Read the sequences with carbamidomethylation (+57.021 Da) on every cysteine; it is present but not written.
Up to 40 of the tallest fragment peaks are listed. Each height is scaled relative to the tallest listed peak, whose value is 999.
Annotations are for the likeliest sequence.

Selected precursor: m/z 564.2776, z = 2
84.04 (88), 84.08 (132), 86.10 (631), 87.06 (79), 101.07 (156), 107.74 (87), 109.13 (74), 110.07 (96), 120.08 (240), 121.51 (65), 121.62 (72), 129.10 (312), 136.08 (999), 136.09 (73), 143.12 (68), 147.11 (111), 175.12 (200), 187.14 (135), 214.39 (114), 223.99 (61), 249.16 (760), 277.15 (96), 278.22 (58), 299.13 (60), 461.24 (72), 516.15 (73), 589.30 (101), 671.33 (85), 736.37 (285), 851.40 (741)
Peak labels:
m/z 175.12: y1
m/z 461.24: y4
m/z 589.30: y5
m/z 736.37: y6
m/z 851.40: y7
m/z 277.15: b2
m/z 249.16: a2
m/z 84.04: imm. Q-NH3
m/z 86.10: imm. L/I
m/z 87.06: imm. N
m/z 101.07: imm. Q
m/z 120.08: imm. F
m/z 136.08: imm. Y
Proposed peptide: YIDFQNATR, probability 0.99
Theoretical neutral mass: 1126.5407 Da
Matched intensity: 73%
From protein: FAD-binding PCMH-type domain-containing protein (ASPBRDRAFT_46593, A0A1L9U9V7)
Residues: 417-425
Precursor neutral mass: 1126.541 Da
Residues whose order the peaks leave open: Y1-I2, N6-T8

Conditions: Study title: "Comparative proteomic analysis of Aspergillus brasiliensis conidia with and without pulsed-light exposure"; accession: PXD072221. This one is from Aspergillus brasiliensis CBS 101740. Experimental condition: strain: CBS 101740; material: conidia; treatment: pulsed light; dose: 1.24 J/cm2. Protease for the digest: trypsin. Recorded on Q Exactive HF.